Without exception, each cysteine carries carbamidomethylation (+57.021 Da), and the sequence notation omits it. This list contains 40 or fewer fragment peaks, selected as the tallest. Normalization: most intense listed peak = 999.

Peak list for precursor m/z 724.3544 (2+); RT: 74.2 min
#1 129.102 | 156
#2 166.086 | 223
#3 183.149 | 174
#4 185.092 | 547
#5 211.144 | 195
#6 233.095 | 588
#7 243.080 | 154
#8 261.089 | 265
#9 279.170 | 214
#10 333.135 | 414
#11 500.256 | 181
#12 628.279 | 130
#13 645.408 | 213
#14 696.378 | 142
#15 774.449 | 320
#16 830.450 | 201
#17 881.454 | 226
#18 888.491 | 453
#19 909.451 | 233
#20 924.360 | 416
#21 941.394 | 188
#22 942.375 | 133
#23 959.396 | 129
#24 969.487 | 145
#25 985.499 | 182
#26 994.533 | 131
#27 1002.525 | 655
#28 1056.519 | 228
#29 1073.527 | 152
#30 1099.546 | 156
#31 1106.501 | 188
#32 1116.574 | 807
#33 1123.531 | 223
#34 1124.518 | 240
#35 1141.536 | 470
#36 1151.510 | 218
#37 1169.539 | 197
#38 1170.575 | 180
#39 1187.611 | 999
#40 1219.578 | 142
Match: EMANNNERPIIF
Probability correct: 0.99
Mods: none
Elemental formula: C62H98N18O20S
Theoretical neutral mass: 1446.6925 Da
Mass error: +1.2 ppm
Matched intensity: 63%
Cleavages seen: 9 of 11
Precursor neutral mass: 1446.694 Da
Order taken from the database: E1-M2, P9-I10
Fragment matches:
#1 129.102 | 156 [none]
#2 166.086 | 223 [y(1)]
#3 183.149 | 174 [int. PI-CO]
#4 185.092 | 547 [none]
#5 211.144 | 195 [int. PI]
#6 233.095 | 588 [a(2)]
#7 243.080 | 154 [b(2)-H2O]
#8 261.089 | 265 [b(2)]
#9 279.170 | 214 [y(2)]
#10 333.135 | 414 [none]
#11 500.256 | 181 [none]
#12 628.279 | 130 [none]
#13 645.408 | 213 [y(5)]
#14 696.378 | 142 [none]
#15 774.449 | 320 [y(6)]
#16 830.450 | 201 [none]
#17 881.454 | 226 [none]
#18 888.491 | 453 [y(7)]
#19 909.451 | 233 [none]
#20 924.360 | 416 [none]
#21 941.394 | 188 [b(8)-H2O]
#22 942.375 | 133 [b(8)-NH3]
#23 959.396 | 129 [b(8)]
#24 969.487 | 145 [none]
#25 985.499 | 182 [y(8)-NH3]
#26 994.533 | 131 [none]
#27 1002.525 | 655 [y(8)]
#28 1056.519 | 228 [none]
#29 1073.527 | 152 [none]
#30 1099.546 | 156 [y(9)-NH3]
#31 1106.501 | 188 [none]
#32 1116.574 | 807 [y(9)]
#33 1123.531 | 223 [none]
#34 1124.518 | 240 [none]
#35 1141.536 | 470 [a(10)]
#36 1151.510 | 218 [b(10)-H2O]
#37 1169.539 | 197 [b(10)]
#38 1170.575 | 180 [y(10)-NH3]
#39 1187.611 | 999 [y(10)]
#40 1219.578 | 142 [none]

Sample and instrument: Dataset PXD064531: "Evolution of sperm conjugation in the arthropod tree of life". Conditions of this sample: organism: Cuerna striata; material: spermatostyles (pooled from several males); extract: SDS-PAGE gel slice, in-gel tryptic digest; fraction: gel slice 2. Digestion was done with trypsin. Measured on Orbitrap Fusion Lumos.